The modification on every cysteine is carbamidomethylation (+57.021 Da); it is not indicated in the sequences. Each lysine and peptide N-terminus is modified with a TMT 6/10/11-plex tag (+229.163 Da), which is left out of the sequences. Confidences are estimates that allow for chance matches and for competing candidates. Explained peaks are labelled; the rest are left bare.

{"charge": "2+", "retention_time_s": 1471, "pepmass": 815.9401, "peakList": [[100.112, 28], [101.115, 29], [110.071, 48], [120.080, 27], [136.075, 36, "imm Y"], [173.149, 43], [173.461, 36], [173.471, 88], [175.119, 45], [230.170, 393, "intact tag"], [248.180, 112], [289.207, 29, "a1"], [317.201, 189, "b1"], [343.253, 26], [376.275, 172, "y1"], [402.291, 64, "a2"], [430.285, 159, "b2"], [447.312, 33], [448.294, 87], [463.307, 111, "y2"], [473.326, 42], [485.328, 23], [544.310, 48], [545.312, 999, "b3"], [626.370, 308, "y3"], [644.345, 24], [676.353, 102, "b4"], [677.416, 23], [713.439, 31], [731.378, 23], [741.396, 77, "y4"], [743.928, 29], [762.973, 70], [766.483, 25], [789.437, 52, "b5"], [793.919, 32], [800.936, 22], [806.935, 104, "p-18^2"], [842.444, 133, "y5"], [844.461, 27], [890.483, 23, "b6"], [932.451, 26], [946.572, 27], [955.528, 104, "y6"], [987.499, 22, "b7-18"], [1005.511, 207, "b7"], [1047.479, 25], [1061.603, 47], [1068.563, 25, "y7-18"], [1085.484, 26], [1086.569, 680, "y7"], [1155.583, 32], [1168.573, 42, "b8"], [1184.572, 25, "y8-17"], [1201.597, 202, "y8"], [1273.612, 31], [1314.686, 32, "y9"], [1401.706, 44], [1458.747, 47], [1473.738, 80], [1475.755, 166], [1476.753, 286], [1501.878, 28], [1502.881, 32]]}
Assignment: SLN(+0.98)MLTDYSK
Assignment confidence: very strong, 99%
Alternative assignments: none close
PTMs: deamidation on N3
Monoisotopic mass: 1629.8690 Da
Precursor mass error: -2.0 ppm
Matched intensity: 69%
Bond coverage: 9 of 9
Organism: Chaetomium thermophilum
Neutral mass: 1629.866 Da

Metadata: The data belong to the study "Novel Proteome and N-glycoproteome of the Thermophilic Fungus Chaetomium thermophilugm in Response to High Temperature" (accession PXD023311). The sample originates from Thermochaetoides thermophila. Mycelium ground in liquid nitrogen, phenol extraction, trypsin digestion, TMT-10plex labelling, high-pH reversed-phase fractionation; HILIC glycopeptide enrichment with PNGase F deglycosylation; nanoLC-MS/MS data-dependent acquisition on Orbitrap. Enzyme used for proteolysis: trypsin. Spectra were acquired by HCD fragmentation; the instrument was Q Exactive Plus.